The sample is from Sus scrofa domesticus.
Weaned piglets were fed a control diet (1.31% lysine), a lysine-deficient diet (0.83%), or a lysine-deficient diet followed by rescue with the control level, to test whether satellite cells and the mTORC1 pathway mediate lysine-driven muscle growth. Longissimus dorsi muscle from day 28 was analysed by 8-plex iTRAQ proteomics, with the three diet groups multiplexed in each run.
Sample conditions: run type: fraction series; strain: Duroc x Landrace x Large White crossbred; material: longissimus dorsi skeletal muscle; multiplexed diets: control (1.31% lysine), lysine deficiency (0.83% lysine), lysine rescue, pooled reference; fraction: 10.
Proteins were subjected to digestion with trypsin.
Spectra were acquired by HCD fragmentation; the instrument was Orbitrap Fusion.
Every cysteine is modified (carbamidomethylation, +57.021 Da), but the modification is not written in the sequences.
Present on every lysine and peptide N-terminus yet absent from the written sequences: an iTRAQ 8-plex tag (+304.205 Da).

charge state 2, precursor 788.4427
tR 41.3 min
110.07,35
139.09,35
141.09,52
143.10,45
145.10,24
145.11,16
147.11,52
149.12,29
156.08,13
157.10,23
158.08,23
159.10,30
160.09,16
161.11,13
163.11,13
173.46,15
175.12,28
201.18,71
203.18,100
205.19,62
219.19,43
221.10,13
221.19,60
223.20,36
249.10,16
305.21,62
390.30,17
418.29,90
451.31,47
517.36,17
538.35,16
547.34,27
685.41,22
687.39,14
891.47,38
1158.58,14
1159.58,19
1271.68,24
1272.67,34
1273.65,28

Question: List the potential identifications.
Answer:
1. IETGADFSK | 0.99

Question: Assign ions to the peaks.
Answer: a1 390.30, b1 418.29, y1 451.31, y2 538.35, b2 547.34, y3 685.41, b4-H2O 687.39, b6 891.47, y8 1158.58, y8 M+1 1159.58

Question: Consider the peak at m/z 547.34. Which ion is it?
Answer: The signal at m/z 547.34 is annotated b2: the first 2 residues (IE), charge 1+.

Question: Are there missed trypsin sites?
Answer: It has none.

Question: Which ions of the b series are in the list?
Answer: b1, b2 and b6.